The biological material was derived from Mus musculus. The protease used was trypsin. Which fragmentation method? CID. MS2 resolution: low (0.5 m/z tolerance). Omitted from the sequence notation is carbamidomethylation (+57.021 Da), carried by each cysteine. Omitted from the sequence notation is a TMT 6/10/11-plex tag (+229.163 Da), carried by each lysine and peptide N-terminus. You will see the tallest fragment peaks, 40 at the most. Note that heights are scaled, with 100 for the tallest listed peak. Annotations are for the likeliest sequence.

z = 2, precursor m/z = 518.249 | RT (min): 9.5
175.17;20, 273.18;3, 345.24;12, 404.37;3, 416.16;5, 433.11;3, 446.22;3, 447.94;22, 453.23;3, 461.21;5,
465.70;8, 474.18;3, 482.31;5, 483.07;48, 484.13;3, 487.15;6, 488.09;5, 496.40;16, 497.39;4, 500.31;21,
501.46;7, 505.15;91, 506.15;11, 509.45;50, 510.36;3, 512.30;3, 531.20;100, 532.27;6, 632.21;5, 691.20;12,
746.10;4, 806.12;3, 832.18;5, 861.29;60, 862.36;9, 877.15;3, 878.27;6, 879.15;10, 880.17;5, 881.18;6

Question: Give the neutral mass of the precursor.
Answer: Using (m/z − 1.00728) × 2, the mass is 1034.483 Da.

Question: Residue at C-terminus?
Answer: R = arginine.

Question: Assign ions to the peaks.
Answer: 175.17: y1, 345.24: b1, 416.16: b2, 487.15: y4-H2O, 505.15: y4, 506.15: y4 13C, 509.45: p-H2O^2, 531.20: b3, 532.27: b3 13C, 632.21: b4, 691.20: y6, 861.29: b6, 862.36: b6 13C

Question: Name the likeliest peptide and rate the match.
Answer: DADTNDR
Probability correct: 99%

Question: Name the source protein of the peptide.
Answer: Synaptotagmin-3 (Syt3, O35681), residues 26 to 32.